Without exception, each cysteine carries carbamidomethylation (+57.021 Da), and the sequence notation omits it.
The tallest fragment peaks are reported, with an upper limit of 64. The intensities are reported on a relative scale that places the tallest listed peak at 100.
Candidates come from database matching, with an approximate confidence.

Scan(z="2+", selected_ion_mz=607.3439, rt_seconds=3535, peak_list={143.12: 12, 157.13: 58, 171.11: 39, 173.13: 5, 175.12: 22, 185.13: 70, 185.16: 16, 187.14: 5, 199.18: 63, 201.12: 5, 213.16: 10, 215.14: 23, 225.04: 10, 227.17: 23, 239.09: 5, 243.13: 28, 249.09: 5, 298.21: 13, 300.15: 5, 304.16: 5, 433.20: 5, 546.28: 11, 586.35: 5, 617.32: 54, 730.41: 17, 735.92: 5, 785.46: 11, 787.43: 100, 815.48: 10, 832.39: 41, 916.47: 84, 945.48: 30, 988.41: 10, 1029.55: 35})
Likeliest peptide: ALLEGLALEER
Posterior probability: 99%
PTMs: none
Chemical formula: C53H92N14O18
Mass error: +1.5 ppm
Measured neutral mass: 1212.673 Da
Residues the ladder does not order: A1-L2
Annotated peaks:
143.12	internal GL-CO
157.13	a(2)
171.11	internal GL
175.12	y(1)
185.13	b(2)
199.18	internal LL-CO
215.14	internal LE-CO
227.17	internal LL
243.13	internal LE
298.21	b(3)
300.15	internal LEG
304.16	y(2)
433.20	y(3)
546.28	y(4)
617.32	y(5)
730.41	y(6)
787.43	y(7)
916.47	y(8)
1029.55	y(9)

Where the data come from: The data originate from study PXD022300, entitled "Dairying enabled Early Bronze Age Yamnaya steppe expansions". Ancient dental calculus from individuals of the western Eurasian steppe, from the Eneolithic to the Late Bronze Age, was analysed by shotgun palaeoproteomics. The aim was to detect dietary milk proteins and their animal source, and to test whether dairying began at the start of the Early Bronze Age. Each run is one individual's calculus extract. Conditions of this sample: organism: Homo sapiens; material: dental calculus (ancient). Protease: trypsin. Instrument used: Q Exactive HF.